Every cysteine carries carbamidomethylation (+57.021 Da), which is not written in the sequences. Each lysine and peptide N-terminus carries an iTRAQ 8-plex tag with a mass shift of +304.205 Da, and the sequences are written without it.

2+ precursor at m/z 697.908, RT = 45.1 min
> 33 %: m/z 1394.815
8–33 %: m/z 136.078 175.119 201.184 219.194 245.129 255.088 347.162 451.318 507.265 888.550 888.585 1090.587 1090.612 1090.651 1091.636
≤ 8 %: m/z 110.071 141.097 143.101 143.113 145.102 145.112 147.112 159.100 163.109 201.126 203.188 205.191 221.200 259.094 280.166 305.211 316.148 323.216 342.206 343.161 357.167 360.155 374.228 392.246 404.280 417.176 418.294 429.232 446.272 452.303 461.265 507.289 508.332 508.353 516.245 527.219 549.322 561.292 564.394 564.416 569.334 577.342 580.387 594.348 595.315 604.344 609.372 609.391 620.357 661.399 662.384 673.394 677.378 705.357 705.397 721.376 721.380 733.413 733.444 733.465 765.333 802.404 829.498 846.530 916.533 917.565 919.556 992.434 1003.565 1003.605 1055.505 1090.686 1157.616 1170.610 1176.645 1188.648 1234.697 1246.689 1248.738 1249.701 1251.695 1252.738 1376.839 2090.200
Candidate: SDLLLAFGVR [probable, 90%]
Backbone bonds with an ion: 7 of 9
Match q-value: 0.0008
Measured neutral mass: 1393.801 Da
Peak assignments: 175.119 y1 | 507.265 b2 | 620.357 b3 | 1003.605 y9 | 549.322 y5 | 733.444 b4 | 846.530 b5 | 917.565 b6 | 392.246 b1

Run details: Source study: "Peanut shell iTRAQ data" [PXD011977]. The sample comes from Arachis hypogaea. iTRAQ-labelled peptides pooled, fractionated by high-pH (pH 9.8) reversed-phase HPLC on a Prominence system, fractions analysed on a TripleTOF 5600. Recorded for this sample: run type: fraction series; material: shell; extract: high-pH reversed-phase peptide fraction; itraq channels: mixed treatment conditions. The sample was digested using trypsin. Data were collected on TripleTOF 5600.